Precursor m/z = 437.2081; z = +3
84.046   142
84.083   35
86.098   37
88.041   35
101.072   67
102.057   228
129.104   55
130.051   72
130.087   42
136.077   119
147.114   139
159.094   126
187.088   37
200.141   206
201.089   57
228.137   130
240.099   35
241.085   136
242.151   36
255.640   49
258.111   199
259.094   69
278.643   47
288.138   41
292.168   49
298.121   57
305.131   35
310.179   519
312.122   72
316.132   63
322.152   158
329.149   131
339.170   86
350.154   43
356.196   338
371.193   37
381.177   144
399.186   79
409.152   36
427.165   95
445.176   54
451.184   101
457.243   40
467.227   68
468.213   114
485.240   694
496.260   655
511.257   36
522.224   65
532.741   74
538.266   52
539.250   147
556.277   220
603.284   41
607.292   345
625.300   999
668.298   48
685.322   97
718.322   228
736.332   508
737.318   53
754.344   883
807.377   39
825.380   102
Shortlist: {"NLQEAEEWYK": "very high"}
Modifications: none; Theoretical neutral mass: 1308.5986 Da; Explained intensity: 87%; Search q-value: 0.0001
Ion assignments:
ion	m/z
y4	625.300
y5	754.344
b4	485.240
y3	496.260
y2	310.179
y5-H2O	736.332
y4-H2O	607.292
b3	356.196
imm(E)	102.057
b5	556.277
a2	200.141
int(QE)	258.111
b5-NH3	539.250
imm(E-H2O)	84.046
y1	147.114
int(EE-H2O)	241.085
int(QEA)	329.149
b2	228.137
imm(W)	159.094
imm(Y)	136.077
b4-NH3	468.213
y6	825.380
b6	685.322
int(EEW-H2O)	427.165
b3-NH3	339.170
y8-H2O^2+	532.741
int(EE)	259.094
b4-H2O	467.227
imm(Q)	101.072
int(EW)	316.132
int(EW-H2O)	298.121
int(EA)	201.089
y1-H2O	129.104
int(EEW)	445.176
y5-NH3	737.318
b5-H2O	538.266
y2-H2O	292.168
b6-NH3	668.298
int(WY)	350.154
y1-NH3	130.087
int(EW-CO)	288.138
a4	457.243
y6-H2O	807.377
imm(L/I)	86.098
int(LQE)	371.193
int(LQ)	242.151
int(QE-H2O)	240.099

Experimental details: This sample is of Homo sapiens origin. The peptides come from proteins digested with trypsin. What were the spectra measured on? TripleTOF 5600.